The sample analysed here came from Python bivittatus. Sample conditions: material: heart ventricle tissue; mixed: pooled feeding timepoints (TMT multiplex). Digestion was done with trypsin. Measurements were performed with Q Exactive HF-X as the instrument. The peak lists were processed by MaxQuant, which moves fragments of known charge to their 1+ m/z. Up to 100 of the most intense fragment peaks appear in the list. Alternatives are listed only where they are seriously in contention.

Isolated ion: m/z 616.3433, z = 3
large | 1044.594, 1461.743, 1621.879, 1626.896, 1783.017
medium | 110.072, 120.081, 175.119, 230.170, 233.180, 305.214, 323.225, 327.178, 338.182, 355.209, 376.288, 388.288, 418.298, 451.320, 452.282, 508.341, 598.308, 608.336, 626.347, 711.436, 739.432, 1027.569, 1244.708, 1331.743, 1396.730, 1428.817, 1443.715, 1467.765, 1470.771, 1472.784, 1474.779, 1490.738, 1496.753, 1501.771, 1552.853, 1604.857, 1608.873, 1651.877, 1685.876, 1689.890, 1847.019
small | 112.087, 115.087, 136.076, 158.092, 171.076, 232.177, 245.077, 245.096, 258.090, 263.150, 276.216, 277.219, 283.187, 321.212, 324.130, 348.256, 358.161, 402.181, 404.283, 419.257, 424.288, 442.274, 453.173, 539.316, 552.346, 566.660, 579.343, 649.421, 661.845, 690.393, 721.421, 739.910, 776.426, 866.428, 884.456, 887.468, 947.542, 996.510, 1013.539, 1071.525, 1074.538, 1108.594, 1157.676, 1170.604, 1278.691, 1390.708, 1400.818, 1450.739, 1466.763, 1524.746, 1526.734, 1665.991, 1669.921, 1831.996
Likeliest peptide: [TMTpro]-FSSLPC[Carbamidomethyl]K[TMTpro]PM[Oxidation]R
Estimated probability: 0.90
Other contenders: n/a
Modifications: a TMTpro tag on the N-terminus, carbamidomethylation on C6, a TMTpro tag on K7 and oxidation on M9 | Chemical formula: C69[13C]14H137N17[15N]4O21S2 | Explained intensity: 24% | Protein match: Xin actin-binding repeat-containing protein 1-like (LOC103065898, A0A9F5MTW9) | Taxon: Python bivittatus | Neutral mass: 1846.008 Da | Residues the ladder does not order: P5-C6, P8-M9
Ion assignments:
mz,ion
1044.59,y6-64
739.43,b4
175.12,y1
305.21,intact tag
1847.02,parent
626.35,b3
1331.74,y9-64
452.28,b1
355.21,y3-64
1428.82,b7
120.08,imm. F
608.34,b3-18
1244.71,y8-64
711.44,a4
424.29,a1
1400.82,a7
158.09,y1-17
1157.68,y7-64
539.32,b2
112.09,imm. R-17
402.18,y3-17
721.42,b4-18
1108.59,y6
947.54,y5-64
996.51,b6